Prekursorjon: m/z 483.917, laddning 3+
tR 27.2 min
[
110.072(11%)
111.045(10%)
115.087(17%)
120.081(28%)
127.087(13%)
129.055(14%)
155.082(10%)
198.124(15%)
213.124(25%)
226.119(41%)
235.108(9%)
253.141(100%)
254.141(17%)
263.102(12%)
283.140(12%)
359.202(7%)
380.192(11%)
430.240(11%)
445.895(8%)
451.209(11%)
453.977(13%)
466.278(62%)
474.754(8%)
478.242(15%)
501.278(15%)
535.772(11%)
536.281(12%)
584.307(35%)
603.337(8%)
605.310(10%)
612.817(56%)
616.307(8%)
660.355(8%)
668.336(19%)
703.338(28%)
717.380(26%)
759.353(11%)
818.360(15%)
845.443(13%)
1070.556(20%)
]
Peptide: PQGPPQQGGHPRPP
Estimated confidence: 99%
Modified residues: none | Monoisotopic mass: 1448.7273 Da | Intensity explained: 54% | Cleavages seen: 9 of 13 | Protein: Salivary acidic proline-rich phosphoprotein 1/2 (PRH1, P02810) | Protein's organism: Homo sapiens | Observed mass: 1448.729 Da
Ions assigned: imm(H) 110.072, internal GP-CO 127.087, internal GP 155.082, a2 198.124, y2 213.124, b2 226.119, b3 283.140, b4 380.192, y4 466.278, p-NH3+++ 478.242, y10++ 535.772, y11++ 584.307, y5 603.337, b6 605.310, y12++ 612.817, y6 660.355, y13-NH3++ 668.336, y7 717.380, y8 845.443, y10 1070.556

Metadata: The biological material was derived from Homo sapiens. The data were collected using HCD fragmentation.